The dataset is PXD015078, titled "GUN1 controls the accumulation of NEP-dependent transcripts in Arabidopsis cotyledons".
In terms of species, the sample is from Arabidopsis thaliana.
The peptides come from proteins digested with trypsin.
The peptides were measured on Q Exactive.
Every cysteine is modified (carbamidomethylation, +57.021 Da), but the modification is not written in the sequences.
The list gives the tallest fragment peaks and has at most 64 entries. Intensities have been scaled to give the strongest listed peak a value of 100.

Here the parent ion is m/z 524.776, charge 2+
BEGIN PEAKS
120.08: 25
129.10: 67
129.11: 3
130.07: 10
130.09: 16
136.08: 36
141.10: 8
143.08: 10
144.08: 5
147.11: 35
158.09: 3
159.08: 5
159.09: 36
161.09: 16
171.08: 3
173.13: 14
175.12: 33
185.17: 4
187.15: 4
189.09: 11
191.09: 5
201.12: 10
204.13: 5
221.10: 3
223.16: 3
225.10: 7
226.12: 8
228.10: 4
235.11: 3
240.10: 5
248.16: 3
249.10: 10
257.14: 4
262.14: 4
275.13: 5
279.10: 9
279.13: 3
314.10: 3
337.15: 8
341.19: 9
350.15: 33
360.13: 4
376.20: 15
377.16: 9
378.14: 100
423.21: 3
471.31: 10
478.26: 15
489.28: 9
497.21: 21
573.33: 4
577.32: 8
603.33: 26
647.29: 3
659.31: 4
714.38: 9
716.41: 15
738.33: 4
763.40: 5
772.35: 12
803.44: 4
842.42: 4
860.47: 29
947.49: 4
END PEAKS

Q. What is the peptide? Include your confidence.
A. TSGSLNLSNR [99%]

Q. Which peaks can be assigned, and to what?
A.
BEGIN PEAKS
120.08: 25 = unassigned
129.10: 67 = unassigned
129.11: 3 = immonium R
130.07: 10 = unassigned
130.09: 16 = unassigned
136.08: 36 = unassigned
141.10: 8 = unassigned
143.08: 10 = unassigned
144.08: 5 = unassigned
147.11: 35 = unassigned
158.09: 3 = y1-NH3
159.08: 5 = unassigned
159.09: 36 = unassigned
161.09: 16 = a2
171.08: 3 = b2-H2O
173.13: 14 = unassigned
175.12: 33 = y1
185.17: 4 = unassigned
187.15: 4 = unassigned
189.09: 11 = b2
191.09: 5 = unassigned
201.12: 10 = unassigned
204.13: 5 = unassigned
221.10: 3 = unassigned
223.16: 3 = unassigned
225.10: 7 = unassigned
226.12: 8 = unassigned
228.10: 4 = b3-H2O
235.11: 3 = unassigned
240.10: 5 = unassigned
248.16: 3 = unassigned
249.10: 10 = unassigned
257.14: 4 = unassigned
262.14: 4 = unassigned
275.13: 5 = unassigned
279.10: 9 = unassigned
279.13: 3 = unassigned
314.10: 3 = unassigned
337.15: 8 = unassigned
341.19: 9 = unassigned
350.15: 33 = unassigned
360.13: 4 = unassigned
376.20: 15 = y3
377.16: 9 = unassigned
378.14: 100 = unassigned
423.21: 3 = unassigned
471.31: 10 = unassigned
478.26: 15 = unassigned
489.28: 9 = y4
497.21: 21 = unassigned
573.33: 4 = unassigned
577.32: 8 = unassigned
603.33: 26 = y5
647.29: 3 = unassigned
659.31: 4 = unassigned
714.38: 9 = unassigned
716.41: 15 = y6
738.33: 4 = unassigned
763.40: 5 = unassigned
772.35: 12 = unassigned
803.44: 4 = y7
842.42: 4 = unassigned
860.47: 29 = y8
947.49: 4 = y9
END PEAKS

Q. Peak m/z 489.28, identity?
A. The ion y4 gives the peak at m/z 489.28; it corresponds to the last 4 residues (LSNR), charge 1+.

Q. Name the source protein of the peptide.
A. Leucine-rich repeat protein contains similarity to elicitor-inducible receptor EIR (Q9LUQ2), residues 10 to 19 (other genes whose proteins hold it: 4).

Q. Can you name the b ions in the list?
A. b2.

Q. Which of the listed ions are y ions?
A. y1, y3, y4, y5, y6, y7, y8 and y9.